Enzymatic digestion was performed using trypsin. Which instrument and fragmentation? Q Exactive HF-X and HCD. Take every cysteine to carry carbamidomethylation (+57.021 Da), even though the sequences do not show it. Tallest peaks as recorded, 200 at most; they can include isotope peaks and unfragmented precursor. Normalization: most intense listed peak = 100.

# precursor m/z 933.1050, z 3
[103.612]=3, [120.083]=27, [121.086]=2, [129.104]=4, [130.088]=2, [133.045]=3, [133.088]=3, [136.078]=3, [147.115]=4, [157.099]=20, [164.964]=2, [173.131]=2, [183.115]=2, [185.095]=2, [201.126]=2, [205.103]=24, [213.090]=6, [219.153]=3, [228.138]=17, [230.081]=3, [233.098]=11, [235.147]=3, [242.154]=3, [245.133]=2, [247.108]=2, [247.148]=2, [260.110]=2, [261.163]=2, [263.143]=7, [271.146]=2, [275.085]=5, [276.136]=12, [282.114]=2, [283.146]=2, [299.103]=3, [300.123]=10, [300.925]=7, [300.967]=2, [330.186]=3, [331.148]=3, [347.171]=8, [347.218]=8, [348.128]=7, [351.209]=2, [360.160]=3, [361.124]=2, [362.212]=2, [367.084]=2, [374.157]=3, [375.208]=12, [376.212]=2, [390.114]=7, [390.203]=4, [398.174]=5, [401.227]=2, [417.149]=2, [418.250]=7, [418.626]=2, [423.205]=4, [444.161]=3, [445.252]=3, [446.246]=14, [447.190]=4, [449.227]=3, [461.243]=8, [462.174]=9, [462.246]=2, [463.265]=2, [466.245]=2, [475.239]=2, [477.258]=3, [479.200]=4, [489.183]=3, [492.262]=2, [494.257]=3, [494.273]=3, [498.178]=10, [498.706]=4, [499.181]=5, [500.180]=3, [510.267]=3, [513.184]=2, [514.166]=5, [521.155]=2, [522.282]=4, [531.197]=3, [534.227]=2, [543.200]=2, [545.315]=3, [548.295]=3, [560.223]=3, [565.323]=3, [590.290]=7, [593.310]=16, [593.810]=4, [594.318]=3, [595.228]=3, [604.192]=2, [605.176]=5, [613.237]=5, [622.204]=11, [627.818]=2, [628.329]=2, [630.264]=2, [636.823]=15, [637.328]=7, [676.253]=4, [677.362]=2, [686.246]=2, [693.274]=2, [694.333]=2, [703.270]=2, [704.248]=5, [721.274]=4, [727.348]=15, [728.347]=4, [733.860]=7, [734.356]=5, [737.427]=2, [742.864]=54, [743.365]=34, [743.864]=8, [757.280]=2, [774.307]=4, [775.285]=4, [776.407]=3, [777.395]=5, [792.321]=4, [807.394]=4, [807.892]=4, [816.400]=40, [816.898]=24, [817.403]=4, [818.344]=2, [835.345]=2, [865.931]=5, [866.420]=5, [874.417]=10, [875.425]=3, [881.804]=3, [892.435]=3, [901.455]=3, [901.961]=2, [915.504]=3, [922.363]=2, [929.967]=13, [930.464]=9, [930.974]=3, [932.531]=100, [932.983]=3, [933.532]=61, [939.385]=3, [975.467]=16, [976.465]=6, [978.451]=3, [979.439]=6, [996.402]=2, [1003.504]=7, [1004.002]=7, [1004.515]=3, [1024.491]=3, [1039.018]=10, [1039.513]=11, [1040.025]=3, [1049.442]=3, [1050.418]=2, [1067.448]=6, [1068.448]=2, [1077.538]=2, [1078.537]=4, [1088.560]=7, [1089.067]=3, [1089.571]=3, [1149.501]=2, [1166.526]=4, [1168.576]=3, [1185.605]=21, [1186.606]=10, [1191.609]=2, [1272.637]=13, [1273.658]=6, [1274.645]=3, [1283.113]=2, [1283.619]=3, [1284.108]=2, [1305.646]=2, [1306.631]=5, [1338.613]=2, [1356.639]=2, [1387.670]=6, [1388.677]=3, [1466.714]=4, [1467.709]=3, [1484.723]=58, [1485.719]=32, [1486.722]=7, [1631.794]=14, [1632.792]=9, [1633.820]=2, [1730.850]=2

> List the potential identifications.
TMDNCVAFGAVFPDSPITFHEANEK [99%]

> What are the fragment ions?
imm. F = 120.083 | imm. F 13C = 121.086 | y(1)-H2O = 129.104 | y(1)-NH3 = 130.088 | imm. C(cam) = 133.045 | y(1) = 147.115 | internal-SP-CO = 157.099 | internal-SP = 185.095 | a(2) = 205.103 | internal-PD = 213.090 | internal-VF-CO = 219.153 | internal-GAV = 228.138 | internal-DN = 230.081 | b(2) = 233.098 | internal-FP = 245.133 | internal-VF = 247.148 | internal-CV = 260.110 | internal-NC = 275.085 | internal-AFG = 276.136 | internal-PDS-H2O = 282.114 | internal-PDS = 300.123 | internal-CVA = 331.148 | b(3) = 348.128 | internal-FPD = 360.160 | internal-MDN = 361.124 | internal-NCV = 374.157 | internal-VAFG = 375.208 | internal-VAFG 13C = 376.212 | internal-DNC = 390.114 | y(3) = 390.203 | b(4)-H2O = 444.161 | y(4) = 461.243 | b(4) = 462.174 | y(4) 13C = 462.246 | internal-DNCV = 489.183 | internal-PDSPI = 510.267 | internal-MDNC = 521.155 | y(5) = 590.290 | y(10)^2+ = 593.310 | y(10)^2+ 13C = 593.810 | b(5)-H2O = 604.192 | b(5)-NH3 = 605.176 | b(5) = 622.204 | y(11)-H2O^2+ = 627.818 | y(11)^2+ = 636.823 | y(11)^2+ 13C = 637.328 | a(6) = 693.274 | y(12)^2+ = 694.333 | b(6)-H2O = 703.270 | b(6)-NH3 = 704.248 | b(6) = 721.274 | y(6) = 727.348 | y(6) 13C = 728.347 | y(13)-H2O^2+ = 733.860 | y(13)-H2O^2+ 13C = 734.356 | y(13)^2+ = 742.864 | y(13)^2+ 13C = 743.365 | y(13)^2+ 13C2 = 743.864 | b(7)-H2O = 774.307 | b(7)-NH3 = 775.285 | b(7) = 792.321 | y(14)-H2O^2+ = 807.394 | y(14)-H2O^2+ 13C = 807.892 | y(14)^2+ = 816.400 | y(14)^2+ 13C = 816.898 | y(22)^3+ = 817.403 | y(15)^2+ = 865.931 | y(7) = 874.417 | y(7) 13C = 875.425 | y(16)^2+ = 901.455 | y(16)^2+ 13C = 901.961 | b(8)-NH3 = 922.363 | y(17)^2+ = 929.967 | y(17)^2+ 13C = 930.464 | y(17)^2+ 13C2 = 930.974 | b(8) = 939.385 | y(8) = 975.467 | y(8) 13C = 976.465 | b(9) = 996.402 | y(18)^2+ = 1003.504 | y(18)^2+ 13C = 1004.002 | y(19)^2+ = 1039.018 | y(19)^2+ 13C = 1039.513 | b(10)-H2O = 1049.442 | b(10)-NH3 = 1050.418 | b(10) = 1067.448 | b(10) 13C = 1068.448 | y(20)^2+ = 1088.560 | y(20)^2+ 13C = 1089.067 | y(20)^2+ 13C2 = 1089.571 | b(11) = 1166.526 | y(21)^2+ = 1168.576 | y(10) = 1185.605 | y(10) 13C = 1186.606 | y(11) = 1272.637 | y(23)^2+ = 1283.113 | y(23)^2+ 13C = 1283.619 | y(12) = 1387.670 | y(12) 13C = 1388.677 | y(13)-H2O = 1466.714 | y(13)-H2O 13C = 1467.709 | y(13) = 1484.723 | y(13) 13C = 1485.719 | y(13) 13C2 = 1486.722 | y(14) = 1631.794 | y(14) 13C = 1632.792 | y(15) = 1730.850
Probable co-eluting peptide: VYVTVDLVSDPVDNGFK (2+, m/z 933.99): b(2) = 263.143 | y(3) = 351.209 | b(3) = 362.212 | b(4) = 463.265 | b(6) = 677.362 | y(7) = 776.407 | y(10) = 1077.538 | y(12) = 1305.646